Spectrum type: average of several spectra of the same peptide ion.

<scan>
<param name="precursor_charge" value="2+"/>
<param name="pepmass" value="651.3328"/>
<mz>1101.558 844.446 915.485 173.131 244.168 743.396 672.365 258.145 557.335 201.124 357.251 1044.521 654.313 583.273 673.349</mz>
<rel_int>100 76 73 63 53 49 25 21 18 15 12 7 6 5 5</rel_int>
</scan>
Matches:
1. SLGEATADAELPK (0.99)
Modifications: none
Chemical formula: C55H92N14O22
Share of listed intensity explained: 97%
Bonds covered: 9 of 12
Peaks accounted for:
244.168  y2
357.251  y3
557.335  y5
672.365  y6
743.396  y7
844.446  y8
915.485  y9
1044.521  y10
1101.558  y11
201.124  b2
258.145  b3
173.131  a2

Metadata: The material is from Zea mays. For these spectra the fragmentation method was CID.